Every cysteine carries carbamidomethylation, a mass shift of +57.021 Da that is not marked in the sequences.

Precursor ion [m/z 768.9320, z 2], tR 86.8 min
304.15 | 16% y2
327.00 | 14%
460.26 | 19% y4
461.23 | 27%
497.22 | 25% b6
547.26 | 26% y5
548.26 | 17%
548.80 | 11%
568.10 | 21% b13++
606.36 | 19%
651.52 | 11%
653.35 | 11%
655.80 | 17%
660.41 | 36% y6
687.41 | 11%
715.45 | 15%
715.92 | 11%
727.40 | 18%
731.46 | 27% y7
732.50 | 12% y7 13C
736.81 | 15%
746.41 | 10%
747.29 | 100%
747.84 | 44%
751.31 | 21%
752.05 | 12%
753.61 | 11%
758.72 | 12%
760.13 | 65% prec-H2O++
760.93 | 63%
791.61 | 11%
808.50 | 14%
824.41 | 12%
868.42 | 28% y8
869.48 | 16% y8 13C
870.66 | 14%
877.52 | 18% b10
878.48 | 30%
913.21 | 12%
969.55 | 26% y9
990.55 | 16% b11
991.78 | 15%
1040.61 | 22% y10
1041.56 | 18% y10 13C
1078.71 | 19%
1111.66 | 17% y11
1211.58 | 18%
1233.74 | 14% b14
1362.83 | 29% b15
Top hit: GAVVVAATHALSGVER
Match probability: 99%
Other possibilities: none
Mods: none
Monoisotopic mass: 1535.8420 Da
Mass error: +4.8 ppm
Matched intensity: 42%
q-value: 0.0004
Protein match: Pyruvate kinase-like protein (dsmv_0543, S7UU22)
Protein's organism: Desulfococcus multivorans
Residues whose order the peaks leave open: G1-V5

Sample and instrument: Sample source (organism): Desulfococcus multivorans DSM 2059. Conditions of this sample: strain: 1be1 (DSM 2059); material: cells; extract: whole-cell lysate, tryptic digest (soluble proteins, shotgun). Proteolysis was carried out with trypsin. Tandem mass spectra were obtained on Bruker Daltonics amaZon series. The fragment scans are low resolution (about ±0.5 m/z).